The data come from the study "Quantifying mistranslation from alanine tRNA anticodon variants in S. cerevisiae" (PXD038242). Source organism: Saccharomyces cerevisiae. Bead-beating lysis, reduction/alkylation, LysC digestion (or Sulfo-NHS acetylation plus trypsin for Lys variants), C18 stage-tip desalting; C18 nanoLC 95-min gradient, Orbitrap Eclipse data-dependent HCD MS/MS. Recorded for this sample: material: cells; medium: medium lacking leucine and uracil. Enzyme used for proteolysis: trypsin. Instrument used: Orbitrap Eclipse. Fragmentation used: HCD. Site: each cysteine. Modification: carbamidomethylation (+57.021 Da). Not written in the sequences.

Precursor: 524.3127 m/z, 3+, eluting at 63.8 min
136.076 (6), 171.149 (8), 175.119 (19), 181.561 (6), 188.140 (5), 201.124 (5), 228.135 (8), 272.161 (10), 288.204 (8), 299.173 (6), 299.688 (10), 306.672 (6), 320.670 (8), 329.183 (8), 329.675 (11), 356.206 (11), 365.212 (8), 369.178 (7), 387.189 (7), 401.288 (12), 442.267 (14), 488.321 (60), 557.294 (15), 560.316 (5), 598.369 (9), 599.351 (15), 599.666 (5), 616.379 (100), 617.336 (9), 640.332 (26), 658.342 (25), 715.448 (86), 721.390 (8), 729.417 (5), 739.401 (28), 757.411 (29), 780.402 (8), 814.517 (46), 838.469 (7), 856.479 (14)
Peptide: TK[+42.0106]K[+42.0106]DTVVVQSLIR, 40%; [+42.0106]-TKK[+42.0106]DTVVVQSLIR, 15%
These differ only in where the modification sits.
Measured neutral mass: 1569.916 Da
Annotation, assuming the first: 175.119 (y1); 288.204 (y2); 401.288 (y3); 488.321 (y4); 616.379 (y5); 715.448 (y6); 814.517 (y7); 272.161 (b2); 442.267 (b3); 557.294 (b4); 658.342 (b5); 329.675 (b5^2); 757.411 (b6); 856.479 (b7); 598.369 (y5-H2O); 599.351 (y5-NH3); 299.688 (y5-H2O^2); 640.332 (b5-H2O); 320.670 (b5-H2O^2); 739.401 (b6-H2O); 838.469 (b7-H2O); 729.417 (a6); 201.124 (TV internal); 228.135 (VQ internal); 329.183 (QSL internal); 369.178 (K[+42.0106]DT-H2O internal); 387.189 (K[+42.0106]DT internal)